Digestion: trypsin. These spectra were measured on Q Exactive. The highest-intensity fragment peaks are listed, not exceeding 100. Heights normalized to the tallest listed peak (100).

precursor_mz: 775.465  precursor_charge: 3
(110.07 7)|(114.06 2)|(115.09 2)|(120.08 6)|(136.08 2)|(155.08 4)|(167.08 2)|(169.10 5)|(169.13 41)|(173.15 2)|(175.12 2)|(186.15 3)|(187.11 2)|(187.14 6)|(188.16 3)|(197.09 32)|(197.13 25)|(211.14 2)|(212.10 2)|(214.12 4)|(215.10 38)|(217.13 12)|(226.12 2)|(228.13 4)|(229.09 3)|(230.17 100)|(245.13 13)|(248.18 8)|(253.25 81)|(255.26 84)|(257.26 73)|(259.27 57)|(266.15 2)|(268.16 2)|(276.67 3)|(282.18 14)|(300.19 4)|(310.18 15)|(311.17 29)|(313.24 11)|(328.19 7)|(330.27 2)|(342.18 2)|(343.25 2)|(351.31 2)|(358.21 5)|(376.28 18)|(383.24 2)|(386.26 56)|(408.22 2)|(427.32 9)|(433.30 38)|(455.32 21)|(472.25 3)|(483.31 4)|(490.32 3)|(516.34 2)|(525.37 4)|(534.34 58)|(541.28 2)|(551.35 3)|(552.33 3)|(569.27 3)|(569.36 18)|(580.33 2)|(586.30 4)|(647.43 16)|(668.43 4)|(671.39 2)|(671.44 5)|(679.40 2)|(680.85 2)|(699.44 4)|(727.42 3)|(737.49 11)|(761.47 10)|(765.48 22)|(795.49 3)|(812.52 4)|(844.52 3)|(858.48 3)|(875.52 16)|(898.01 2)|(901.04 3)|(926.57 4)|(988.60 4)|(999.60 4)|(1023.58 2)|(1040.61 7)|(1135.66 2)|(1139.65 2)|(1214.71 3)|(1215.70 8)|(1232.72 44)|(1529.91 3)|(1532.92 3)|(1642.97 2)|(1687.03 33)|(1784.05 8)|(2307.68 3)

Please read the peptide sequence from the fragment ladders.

The precursor at m/z 775.465 with charge 3+ has a neutral mass of 2323.373 Da.

y series, reading in from the C-terminus, initial value water plus a proton (19.018):
y1 376.28: +357.26 = K(+229.16)
y2 433.30: +57.02 = G
y3 534.34: +101.04 = T
y4 647.43: +113.09 = L/I
y5 761.47: +114.04 = N
y6 875.52: +114.05 = N
y7 988.60: +113.08 = L/I
y8 1135.66: +147.06 = F
y9 1232.72: +97.06 = P
y11 1687.03: +454.31 = a gap that may be K(+229.16) + P (this step gives no order)
Spacing between the final y ion and MH+: 637.35 = a gap, not read here

b series, N-terminal end first, starting from the mass of a proton (1.007):
b1 114.06: +113.05 = A with the terminal +42.01
b2 215.10: +101.04 = T
b3 328.19: +113.09 = L/I

Given the precursor mass, the b ion at 328.19 and the y ion at 1687.03 break bonds that are 310.17 apart: a gap, not read here

These singly charged ions give only part of the sequence: [+42.0106]-ATL<310.17><454.31>PFLNNLTGK[+229.1629]. L stands for leucine or isoleucine, which have the same mass.

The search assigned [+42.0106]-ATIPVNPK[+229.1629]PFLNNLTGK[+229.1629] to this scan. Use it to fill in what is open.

310.17: PVN, 310.164 by calculation
454.31: PK[+229.1629], 454.311 by calculation
Peptide mass: 2323.367 Da (calculated).

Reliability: 99%
Fragment assignments: 376.28 y1, 433.30 y2, 534.34 y3, 647.43 y4, 761.47 y5, 875.52 y6, 988.60 y7, 1135.66 y8, 1232.72 y9, 795.49 y10 2+, 1687.03 y11, 901.04 y12 2+, 114.06 b1, 215.10 b2, 328.19 b3, 516.34 y3-H2O, 858.48 y6-NH3, 1214.71 y9-H2O, 1215.70 y9-NH3, 1784.05 y12-NH3, 197.09 b2-H2O, 310.18 b3-H2O, 187.11 a2, 300.19 a3, 311.17 internal-PVN, 342.18 internal-LNN, 358.21 internal-PFL, 408.22 internal-PVNP, 472.25 internal-PFLN, 569.36 internal-NPK[+229.1629], 586.30 internal-PFLNN, 668.43 internal-VNPK[+229.1629], 699.44 internal-PK[+229.1629]PF, 765.48 internal-PVNPK[+229.1629], 812.52 internal-PK[+229.1629]PFL, 926.57 internal-PK[+229.1629]PFLN, 120.08 imm. F, 230.17 cleaved tag